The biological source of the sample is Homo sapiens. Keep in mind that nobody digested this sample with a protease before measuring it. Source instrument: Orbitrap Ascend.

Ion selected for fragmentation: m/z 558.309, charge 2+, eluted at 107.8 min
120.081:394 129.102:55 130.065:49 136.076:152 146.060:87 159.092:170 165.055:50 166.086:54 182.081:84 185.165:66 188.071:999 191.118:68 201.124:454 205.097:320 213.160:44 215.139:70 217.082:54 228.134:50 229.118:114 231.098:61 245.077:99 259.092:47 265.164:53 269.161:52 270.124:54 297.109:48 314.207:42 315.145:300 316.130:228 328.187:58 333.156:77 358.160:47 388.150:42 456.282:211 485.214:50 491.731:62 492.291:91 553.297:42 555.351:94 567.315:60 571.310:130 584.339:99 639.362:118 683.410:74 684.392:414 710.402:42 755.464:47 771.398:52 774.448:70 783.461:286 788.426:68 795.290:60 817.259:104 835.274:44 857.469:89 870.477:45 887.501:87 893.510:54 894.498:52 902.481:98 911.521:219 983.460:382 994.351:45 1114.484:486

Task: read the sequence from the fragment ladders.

The precursor ion (m/z 558.309, charge 2+) has a neutral mass of 1114.603 Da.

y ions in order from the C-terminus, measured from water plus a proton (19.018):
y1 205.097: +186.079 = W
y2 333.156: +128.059 = Q
y ion 788.426: +455.270 = a gap, not read here
y ion 887.501: +99.075 = V
Subtract the last y ion from the whole peptide (MH+): 228.11 = possibly D + L/I, or E + V, or M + P (order not shown)

b ions read from the N-terminal end; the starting point is a proton (1.007):
b2 229.118: +228.111 = possibly D + L/I, or E + V, or M + P (order not shown)
b3 328.187: +99.069 = V
b4 456.282: +128.095 = K
b5 571.310: +115.028 = D
b6 684.392: +113.082 = L/I
b7 783.461: +99.069 = V
b8 911.521: +128.060 = Q
End of the b ladder to MH+ - H2O: 186.08 = W

So far the sequence reads [gap 228.111]VKDLVQW, with masses in place of the unread parts. I and L are not distinguished.

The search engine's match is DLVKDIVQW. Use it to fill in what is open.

- DL: calculated 228.111, observed 228.111
Peptide mass: 1114.602 Da (calculated).

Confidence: 99%
Peak labels:
m/z 159.092: imm. W
m/z 201.124: a2
m/z 205.097: y1
m/z 229.118: b2
m/z 315.145: y2-H2O
m/z 316.130: y2-NH3
m/z 328.187: b3
m/z 333.156: y2
m/z 456.282: b4
m/z 553.297: b5-H2O
m/z 571.310: b5
m/z 684.392: b6
m/z 755.464: a7
m/z 771.398: y6-NH3
m/z 783.461: b7
m/z 788.426: y6
m/z 870.477: y7-NH3
m/z 887.501: y7
m/z 893.510: b8-H2O
m/z 894.498: b8-NH3
m/z 911.521: b8